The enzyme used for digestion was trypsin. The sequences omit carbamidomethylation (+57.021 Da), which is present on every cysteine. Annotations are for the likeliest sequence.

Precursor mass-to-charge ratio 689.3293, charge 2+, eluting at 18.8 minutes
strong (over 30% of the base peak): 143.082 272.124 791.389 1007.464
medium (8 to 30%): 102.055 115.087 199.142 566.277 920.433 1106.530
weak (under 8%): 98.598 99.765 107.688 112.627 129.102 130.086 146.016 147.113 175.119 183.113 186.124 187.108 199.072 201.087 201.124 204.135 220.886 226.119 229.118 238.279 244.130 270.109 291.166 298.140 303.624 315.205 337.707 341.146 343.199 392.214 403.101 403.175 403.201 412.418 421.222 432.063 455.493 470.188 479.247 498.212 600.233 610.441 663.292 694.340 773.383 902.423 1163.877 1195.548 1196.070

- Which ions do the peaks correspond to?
  y1 +K: 147.113
y2 +G: 204.135
y3 +S: 291.166
y4 +T: 392.214
y5 +S: 479.247
y6 +S: 566.277
y7 +Q: 694.340
y8 +P: 791.389
y9 +E: 920.433
y10 +S: 1007.464
y11 +V: 1106.530
b2 +AA: 143.082
b3 +E: 272.124
y1-H2O: 129.102
y1-NH3: 130.086
y2-H2O: 186.124
y2-NH3: 187.108
y8-H2O: 773.383
y9-H2O: 902.423
a2: 115.087
a3: 244.130
internal AE: 201.087
internal EV-CO: 201.124
internal PQ: 226.119
internal EV: 229.118
immonium E: 102.055

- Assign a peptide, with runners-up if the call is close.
  AAEVSEPQSSTSGK
Chance of being right: 99%

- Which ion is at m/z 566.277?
  m/z 566.277 is assigned as y6, that is, the last 6 residues (SSTSGK), charge 1+.